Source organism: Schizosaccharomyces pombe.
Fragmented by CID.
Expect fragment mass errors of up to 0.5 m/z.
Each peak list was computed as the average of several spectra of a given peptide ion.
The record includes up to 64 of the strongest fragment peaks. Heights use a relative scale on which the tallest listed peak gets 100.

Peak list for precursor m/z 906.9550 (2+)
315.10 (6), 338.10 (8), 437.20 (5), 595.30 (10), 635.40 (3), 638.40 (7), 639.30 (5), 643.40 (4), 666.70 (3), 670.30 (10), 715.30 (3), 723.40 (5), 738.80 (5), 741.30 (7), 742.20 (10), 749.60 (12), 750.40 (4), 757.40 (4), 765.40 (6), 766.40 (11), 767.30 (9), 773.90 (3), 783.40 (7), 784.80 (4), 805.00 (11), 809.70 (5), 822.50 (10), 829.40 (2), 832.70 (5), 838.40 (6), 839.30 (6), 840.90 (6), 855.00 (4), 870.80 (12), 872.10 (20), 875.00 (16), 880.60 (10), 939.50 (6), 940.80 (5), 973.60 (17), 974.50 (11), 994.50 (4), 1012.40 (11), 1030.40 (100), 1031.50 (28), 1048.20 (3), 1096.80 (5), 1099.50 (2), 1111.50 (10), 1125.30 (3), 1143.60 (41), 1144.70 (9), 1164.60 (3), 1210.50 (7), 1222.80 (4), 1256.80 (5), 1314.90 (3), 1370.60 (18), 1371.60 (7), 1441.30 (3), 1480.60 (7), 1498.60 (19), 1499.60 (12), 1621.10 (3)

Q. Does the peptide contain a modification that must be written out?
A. No reportable modification.

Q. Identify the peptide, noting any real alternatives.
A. {"WQQGGLIGSGSFGTVYR": 0.99}

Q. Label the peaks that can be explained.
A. 315.10: b2; 338.10: y2; 437.20: y3; 595.30: y5; 670.30: b6; 742.20: y6; 765.40: b7-H2O; 766.40: b7-NH3; 783.40: b7; 805.00: y16-H2O²⁺; 822.50: b8-H2O; 829.40: y7; 973.60: y9; 974.50: y9 isotope; 1012.40: y10-H2O; 1030.40: y10; 1031.50: y10 isotope; 1143.60: y11; 1144.70: y11 isotope; 1370.60: y14; 1371.60: y14 isotope; 1480.60: y15-H2O; 1498.60: y15; 1499.60: y15 isotope

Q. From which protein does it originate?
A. MAP kinase kinase kinase win1 (win1, O74304), residues 1120 to 1136.

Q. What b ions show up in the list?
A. b2, b6 and b7.

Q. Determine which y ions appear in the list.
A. y2, y3, y5, y6, y7, y9, y10, y11, y14 and y15.